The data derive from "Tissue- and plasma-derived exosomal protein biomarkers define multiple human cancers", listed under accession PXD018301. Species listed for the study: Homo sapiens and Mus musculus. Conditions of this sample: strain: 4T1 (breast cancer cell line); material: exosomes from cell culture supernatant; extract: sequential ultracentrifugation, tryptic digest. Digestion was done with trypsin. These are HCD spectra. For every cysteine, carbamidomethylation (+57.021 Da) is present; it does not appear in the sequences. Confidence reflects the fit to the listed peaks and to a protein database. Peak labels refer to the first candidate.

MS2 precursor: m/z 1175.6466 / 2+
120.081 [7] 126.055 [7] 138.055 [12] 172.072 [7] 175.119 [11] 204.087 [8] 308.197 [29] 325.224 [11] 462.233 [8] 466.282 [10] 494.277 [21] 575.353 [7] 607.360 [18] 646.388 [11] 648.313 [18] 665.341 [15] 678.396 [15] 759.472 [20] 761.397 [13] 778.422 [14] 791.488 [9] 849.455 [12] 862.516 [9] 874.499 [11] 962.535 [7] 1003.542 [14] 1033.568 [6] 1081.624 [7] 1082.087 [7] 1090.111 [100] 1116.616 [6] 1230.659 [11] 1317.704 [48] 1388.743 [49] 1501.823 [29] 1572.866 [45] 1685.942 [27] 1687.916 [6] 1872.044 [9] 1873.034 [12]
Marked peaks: 172.072 = b2, 175.119 = y1, 308.197 = int PPL, 462.233 = b5-NH3, 494.277 = int PPLW, 575.353 = y5, 607.360 = int PPLWL, 646.388 = y6, 648.313 = b6-NH3, 665.341 = b6, 678.396 = int PPLWLA, 759.472 = y7, 761.397 = b7-NH3, 778.422 = b7, 849.455 = b8, 874.499 = y8, 962.535 = b9, 1003.542 = y9, 1033.568 = b10, 1090.111 = y20(2+), 1116.616 = y10, 1230.659 = y11, 1317.704 = y12, 1388.743 = y13, 1501.823 = y14, 1572.866 = y15, 1685.942 = y16, 1872.044 = y17, 1873.034 = y17 M+1
Possible peptides:
  GNPPLWLALASNLEDIASTLVR (confidence 0.99)
Formula: C106H172N28O32
Monoisotopic mass: 2349.2692 Da
Share of listed intensity explained: 86%
Backbone bonds with an ion: 15 of 21
Protein: Rabankyrin-5 (Ankfy1, Q810B6)
Location: 688-709
Taxon: Mus musculus
Measured neutral mass: 2349.279 Da
Residues the ladder does not order: G1-N2, P3-L5, S18-V21